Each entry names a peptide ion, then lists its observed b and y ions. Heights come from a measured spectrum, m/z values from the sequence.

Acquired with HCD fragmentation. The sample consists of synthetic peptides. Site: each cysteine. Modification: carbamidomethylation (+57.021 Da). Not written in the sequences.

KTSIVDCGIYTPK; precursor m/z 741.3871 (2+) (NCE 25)
147.113	9	y1
230.150	31	b2
244.166	100	y2
345.213	17	y3
430.266	12	b4
508.277	8	y4
529.334	10	b5
644.361	46	b6
678.382	12	y6
838.413	44	y7
953.440	47	y8
1052.508	54	y9
1238.609	90	b11
1252.624	56	y11
1353.672	52	y12

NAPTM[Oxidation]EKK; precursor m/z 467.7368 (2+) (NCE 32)
147.113	15	y1
186.087	39	b2
275.208	11	y2
283.140	3	b3
326.670	2	y5(2+)
375.197	89	y6(2+)
404.250	3	y3
410.715	17	y7(2+)
551.286	7	y4
652.333	18	y5
749.386	100	y6
820.423	5	y7

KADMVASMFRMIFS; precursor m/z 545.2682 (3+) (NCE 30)
106.050	47	y1
200.139	7	b2
253.118	56	y2
273.141	1	b5(2+)
308.660	3	b6(2+)
315.166	13	b3
352.176	1	b7(2+)
446.207	20	b4
545.265	44	y9(2+)
545.275	44	b5
569.281	60	b10(2+)
616.312	20	b6
634.801	100	b11(2+)
653.344	9	y5
691.343	84	b12(2+)
703.344	15	b7
764.877	16	b13(2+)
800.412	27	y6
834.385	4	b8
931.453	10	y7
1018.485	11	y8
1089.522	2	y9
1268.595	3	b11
1381.679	2	b12

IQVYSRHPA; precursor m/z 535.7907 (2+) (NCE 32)
187.108	46	y2
242.150	54	b2
324.167	3	y3
341.218	8	b3
365.685	2	y6(2+)
415.219	7	y7(2+)
442.741	4	b7(2+)
479.249	21	y8(2+)
480.268	3	y4
567.300	13	y5
730.363	56	y6
747.415	11	b6
829.432	100	y7
884.474	31	b7
957.490	12	y8

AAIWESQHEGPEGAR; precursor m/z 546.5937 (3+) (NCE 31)
143.081	14	b2
175.119	7	y1
256.166	7	b3
265.140	1	y5(2+)
303.178	8	y3
426.702	13	y8(2+)
432.220	1	y4
442.245	2	b4
490.731	2	y9(2+)
529.273	9	y5
534.247	32	y10(2+)
571.287	1	b5
586.294	37	y6
598.768	45	y11(2+)
691.808	100	y12(2+)
715.337	21	y7
748.350	18	y13(2+)
783.868	4	y14(2+)
852.396	17	y8
980.454	3	y9
1067.486	8	y10
1196.529	3	y11

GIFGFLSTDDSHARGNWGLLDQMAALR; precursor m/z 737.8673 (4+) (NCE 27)
171.113	40	b2
175.119	18	y1
288.203	6	y2
318.181	19	b3
345.192	6	y6(2+)
359.240	20	y3
375.203	21	b4
402.705	7	y7(2+)
430.277	75	y4
459.247	17	y8(2+)
522.271	19	b5
561.318	61	y5
621.292	6	b17(3+)
635.355	10	b6
640.299	13	b18(3+)
677.994	9	b19(3+)
689.376	44	y6
709.345	6	y19(3+)
715.689	7	b20(3+)
722.387	7	b7
722.872	4	y13(2+)
743.027	11	y20(3+)
754.031	12	b21(3+)
772.038	51	y21(3+)
796.717	12	b22(3+)
804.403	78	y7
809.733	58	y22(3+)
836.441	16	y15(2+)
858.755	21	y23(3+)
877.763	100	y24(3+)
904.970	7	y16(2+)
917.487	31	y8
926.785	46	y25(3+)
931.434	20	b17(2+)
948.487	9	y17(2+)
959.945	30	b18(2+)
1006.000	10	y18(2+)
1016.487	44	b19(2+)
1030.571	6	y9
1063.513	6	y19(2+)
1073.029	10	b20(2+)
1114.037	11	y20(2+)
1130.543	15	b21(2+)
1157.553	20	y21(2+)
1194.572	11	b22(2+)
1214.095	8	y22(2+)

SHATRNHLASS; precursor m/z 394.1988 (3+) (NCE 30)
106.050	23	y1
193.082	20	y2
225.098	33	b2
296.135	5	b3
334.167	3	b6(2+)
402.697	100	b7(2+)
459.239	23	b8(2+)
478.749	3	y9(2+)
494.757	12	b9(2+)
553.284	3	b5
667.327	6	b6
804.386	20	b7

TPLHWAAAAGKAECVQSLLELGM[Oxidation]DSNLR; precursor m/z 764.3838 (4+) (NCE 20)
175.119	9	y1
288.203	9	y2
376.174	5	y6(2+)
402.246	6	y3
404.685	9	y7(2+)
449.251	2	b4
460.243	2	b9(2+)
461.227	21	y8(2+)
488.754	1	b10(2+)
489.278	9	y4
525.748	7	y9(2+)
552.801	1	b11(2+)
564.616	6	b16(3+)
582.290	10	y10(2+)
593.626	11	b17(3+)
604.305	14	y5
631.321	8	b18(3+)
635.330	1	b5
638.832	1	y11(2+)
652.841	6	b13(2+)
669.016	20	b19(3+)
682.348	1	y12(2+)
706.367	6	b6
712.030	16	b20(3+)
732.856	6	b14(2+)
736.365	1	y20(3+)
746.377	4	y13(2+)
749.725	3	b21(3+)
751.340	23	y6
768.732	5	b22(3+)
777.404	2	b7
782.390	10	b15(2+)
808.362	100	y7
846.420	12	b16(2+)
848.441	5	b8
889.936	16	b17(2+)
919.478	3	b9
921.446	27	y8
946.478	31	b18(2+)
1003.020	10	b19(2+)
1050.488	24	y9
1067.541	32	b20(2+)
1068.525	54	y19(2+)
1124.083	3	b21(2+)
1163.573	10	y10
1363.689	2	y12